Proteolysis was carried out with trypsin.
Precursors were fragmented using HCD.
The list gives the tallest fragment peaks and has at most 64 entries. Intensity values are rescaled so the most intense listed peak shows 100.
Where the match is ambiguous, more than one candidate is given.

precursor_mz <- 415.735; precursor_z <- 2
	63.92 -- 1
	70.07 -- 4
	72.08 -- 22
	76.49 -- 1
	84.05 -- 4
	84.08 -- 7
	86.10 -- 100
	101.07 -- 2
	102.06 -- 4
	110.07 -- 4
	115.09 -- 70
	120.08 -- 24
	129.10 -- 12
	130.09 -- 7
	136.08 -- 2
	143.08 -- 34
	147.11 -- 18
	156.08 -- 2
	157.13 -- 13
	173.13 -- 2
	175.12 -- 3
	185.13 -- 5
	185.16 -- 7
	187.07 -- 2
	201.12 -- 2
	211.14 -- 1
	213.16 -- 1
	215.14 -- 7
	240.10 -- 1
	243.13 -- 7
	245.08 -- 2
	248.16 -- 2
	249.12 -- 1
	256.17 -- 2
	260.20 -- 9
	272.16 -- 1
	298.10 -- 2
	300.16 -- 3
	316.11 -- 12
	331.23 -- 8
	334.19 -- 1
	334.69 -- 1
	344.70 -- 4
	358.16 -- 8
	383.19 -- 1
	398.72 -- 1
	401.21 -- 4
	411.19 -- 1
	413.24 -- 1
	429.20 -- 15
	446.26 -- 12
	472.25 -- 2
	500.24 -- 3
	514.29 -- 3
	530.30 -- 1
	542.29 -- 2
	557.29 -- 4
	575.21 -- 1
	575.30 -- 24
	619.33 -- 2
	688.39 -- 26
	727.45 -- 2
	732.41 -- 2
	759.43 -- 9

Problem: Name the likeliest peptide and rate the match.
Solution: AALEDAIK 99%

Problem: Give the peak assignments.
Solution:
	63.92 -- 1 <?>
	70.07 -- 4 <?>
	72.08 -- 22 <?>
	76.49 -- 1 <?>
	84.05 -- 4 <immonium E-H2O>
	84.08 -- 7 <immonium K-NH3>
	86.10 -- 100 <immonium L/I>
	101.07 -- 2 <?>
	102.06 -- 4 <immonium E>
	110.07 -- 4 <?>
	115.09 -- 70 <a2+>
	120.08 -- 24 <?>
	129.10 -- 12 <y1-H2O+>
	130.09 -- 7 <y1-NH3+>
	136.08 -- 2 <?>
	143.08 -- 34 <b2+>
	147.11 -- 18 <y1+>
	156.08 -- 2 <?>
	157.13 -- 13 <internal AL-CO>
	173.13 -- 2 <?>
	175.12 -- 3 <?>
	185.13 -- 5 <internal AL>
	185.16 -- 7 <?>
	187.07 -- 2 <internal DA>
	201.12 -- 2 <?>
	211.14 -- 1 <?>
	213.16 -- 1 <?>
	215.14 -- 7 <internal LE-CO>
	240.10 -- 1 <?>
	243.13 -- 7 <internal LE>
	245.08 -- 2 <internal ED>
	248.16 -- 2 <?>
	249.12 -- 1 <?>
	256.17 -- 2 <b3+>
	260.20 -- 9 <y2+>
	272.16 -- 1 <?>
	298.10 -- 2 <internal EDA-H2O>
	300.16 -- 3 <internal DAI>
	316.11 -- 12 <internal EDA>
	331.23 -- 8 <y3+>
	334.19 -- 1 <?>
	334.69 -- 1 <?>
	344.70 -- 4 <y6++>
	358.16 -- 8 <internal LED>
	383.19 -- 1 <?>
	398.72 -- 1 <?>
	401.21 -- 4 <?>
	411.19 -- 1 <?>
	413.24 -- 1 <?>
	429.20 -- 15 <internal ALED>
	446.26 -- 12 <y4+>
	472.25 -- 2 <?>
	500.24 -- 3 <b5+>
	514.29 -- 3 <?>
	530.30 -- 1 <?>
	542.29 -- 2 <?>
	557.29 -- 4 <y5-H2O+>
	575.21 -- 1 <?>
	575.30 -- 24 <y5+>
	619.33 -- 2 <?>
	688.39 -- 26 <y6+>
	727.45 -- 2 <?>
	732.41 -- 2 <?>
	759.43 -- 9 <y7+>